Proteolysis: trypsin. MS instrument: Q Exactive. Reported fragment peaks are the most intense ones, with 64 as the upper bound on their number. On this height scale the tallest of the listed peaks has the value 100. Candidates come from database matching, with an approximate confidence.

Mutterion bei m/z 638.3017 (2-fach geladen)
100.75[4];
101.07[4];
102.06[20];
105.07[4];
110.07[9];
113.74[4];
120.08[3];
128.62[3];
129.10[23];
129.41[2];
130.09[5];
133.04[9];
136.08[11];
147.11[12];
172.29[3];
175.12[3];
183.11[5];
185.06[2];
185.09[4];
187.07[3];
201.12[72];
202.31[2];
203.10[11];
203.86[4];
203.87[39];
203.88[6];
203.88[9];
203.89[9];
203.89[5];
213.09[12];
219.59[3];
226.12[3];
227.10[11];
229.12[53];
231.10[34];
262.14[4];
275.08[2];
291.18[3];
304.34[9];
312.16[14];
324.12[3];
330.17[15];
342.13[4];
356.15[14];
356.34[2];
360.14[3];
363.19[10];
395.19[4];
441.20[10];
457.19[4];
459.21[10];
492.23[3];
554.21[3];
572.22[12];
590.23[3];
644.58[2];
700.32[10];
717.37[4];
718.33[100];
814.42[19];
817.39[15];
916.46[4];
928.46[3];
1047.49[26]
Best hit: VETEVPEETDK
P(correct): 99%
Other candidates: -
Elemental formula: C53H86N12O24; Calculated monoisotopic mass: 1274.5878 Da; Mass error: +0.8 ppm; Cleavages seen: 8 of 10; Precursor neutral mass: 1274.589 Da; Order taken from the database: V1-E2, P6-E7
Ions assigned:
100.75[4] "?";
101.07[4] "?";
102.06[20] "imm. E";
105.07[4] "?";
110.07[9] "?";
113.74[4] "?";
120.08[3] "?";
128.62[3] "?";
129.10[23] "y1-H2O";
129.41[2] "?";
130.09[5] "y1-NH3";
133.04[9] "?";
136.08[11] "?";
147.11[12] "y1";
172.29[3] "?";
175.12[3] "?";
183.11[5] "?";
185.06[2] "?";
185.09[4] "?";
187.07[3] "?";
201.12[72] "a2";
202.31[2] "?";
203.10[11] "int. ET-CO";
203.86[4] "?";
203.87[39] "?";
203.88[6] "?";
203.88[9] "?";
203.89[9] "?";
203.89[5] "?";
213.09[12] "int. ET-H2O";
219.59[3] "?";
226.12[3] "?";
227.10[11] "int. PE";
229.12[53] "b2";
231.10[34] "int. ET";
262.14[4] "y2";
275.08[2] "?";
291.18[3] "?";
304.34[9] "?";
312.16[14] "b3-H2O";
324.12[3] "?";
330.17[15] "b3";
342.13[4] "int. ETE-H2O";
356.15[14] "int. PEE";
356.34[2] "?";
360.14[3] "int. ETE";
363.19[10] "y3";
395.19[4] "?";
441.20[10] "b4-H2O";
457.19[4] "int. PEET";
459.21[10] "b4";
492.23[3] "y4";
554.21[3] "?";
572.22[12] "int. PEETD";
590.23[3] "?";
644.58[2] "?";
700.32[10] "y6-H2O";
717.37[4] "?";
718.33[100] "y6";
814.42[19] "?";
817.39[15] "y7";
916.46[4] "?";
928.46[3] "?";
1047.49[26] "y9"